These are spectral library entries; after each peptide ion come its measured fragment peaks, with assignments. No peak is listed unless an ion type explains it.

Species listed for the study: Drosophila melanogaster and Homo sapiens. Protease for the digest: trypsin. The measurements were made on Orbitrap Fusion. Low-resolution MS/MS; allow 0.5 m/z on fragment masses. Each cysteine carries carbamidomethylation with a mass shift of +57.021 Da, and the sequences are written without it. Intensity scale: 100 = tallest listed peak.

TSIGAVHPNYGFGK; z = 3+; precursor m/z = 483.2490
Mz 110.22 | rel_int 26 | ion H immonium
Mz 120.07 | rel_int 40 | ion F immonium
Mz 129.11 | rel_int 64 | ion y1-H2O
Mz 136.10 | rel_int 23 | ion Y immonium
Mz 147.10 | rel_int 31 | ion y1
Mz 161.09 | rel_int 50 | ion a2
Mz 171.07 | rel_int 19 | ion b2-H2O
Mz 187.12 | rel_int 20 | ion y2-NH3
Mz 189.12 | rel_int 33 | ion b2
Mz 204.16 | rel_int 23 | ion y2
Mz 284.14 | rel_int 13 | ion b3-H2O
Mz 351.22 | rel_int 12 | ion y3
Mz 408.26 | rel_int 13 | ion y4
Mz 460.34 | rel_int 45 | ion y8++
Mz 545.42 | rel_int 11 | ion y10++
Mz 571.18 | rel_int 13 | ion y5
Mz 573.92 | rel_int 100 | ion y11++
Mz 630.49 | rel_int 36 | ion y12++
Mz 673.94 | rel_int 18 | ion y13++
Mz 685.23 | rel_int 14 | ion y6
Mz 782.31 | rel_int 78 | ion y7
Mz 783.27 | rel_int 51 | ion y7 M+1
Mz 919.34 | rel_int 14 | ion y8
ID confidence: 0.99

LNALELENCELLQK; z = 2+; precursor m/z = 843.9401
Mz 147.10 | rel_int 25 | ion y1
Mz 228.12 | rel_int 79 | ion b2
Mz 258.12 | rel_int 24 | ion y2-NH3
Mz 299.14 | rel_int 100 | ion b3
Mz 371.13 | rel_int 21 | ion y3-NH3
Mz 384.25 | rel_int 15 | ion a4
Mz 388.23 | rel_int 24 | ion y3
Mz 501.31 | rel_int 20 | ion y4
Mz 517.15 | rel_int 15 | ion y8++
Mz 541.19 | rel_int 22 | ion b5
Mz 630.28 | rel_int 18 | ion y5
Mz 654.29 | rel_int 29 | ion b6
Mz 655.19 | rel_int 15 | ion b6 M+1
Mz 904.33 | rel_int 34 | ion y7
Mz 1033.36 | rel_int 43 | ion y8
Mz 1034.42 | rel_int 17 | ion y8 M+1
Mz 1146.48 | rel_int 50 | ion y9
Mz 1147.54 | rel_int 25 | ion y9 M+1
Mz 1275.54 | rel_int 20 | ion y10
ID confidence: 0.99

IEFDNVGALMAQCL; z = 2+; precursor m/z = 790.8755
Mz 120.06 | rel_int 8 | ion F immonium
Mz 132.10 | rel_int 5 | ion y1
Mz 215.16 | rel_int 12 | ion a2
Mz 243.09 | rel_int 16 | ion b2
Mz 274.04 | rel_int 19 | ion y2-H2O
Mz 292.09 | rel_int 100 | ion y2
Mz 402.10 | rel_int 25 | ion y3-H2O
Mz 420.13 | rel_int 17 | ion y3
Mz 474.10 | rel_int 7 | ion y4-NH3
Mz 491.03 | rel_int 18 | ion y4
Mz 602.17 | rel_int 7 | ion b5-NH3
Mz 604.17 | rel_int 7 | ion y5-H2O
Mz 605.12 | rel_int 12 | ion y5-NH3
Mz 622.21 | rel_int 9 | ion y5
Mz 718.25 | rel_int 9 | ion b6
Mz 735.19 | rel_int 8 | ion y6
Mz 829.24 | rel_int 12 | ion b8-NH3
Mz 830.17 | rel_int 6 | ion b8-NH3 M+1
Mz 846.29 | rel_int 13 | ion b8
Mz 942.39 | rel_int 10 | ion b9-NH3
Mz 959.38 | rel_int 14 | ion b9
Mz 960.27 | rel_int 5 | ion b9 M+1
ID confidence: 0.99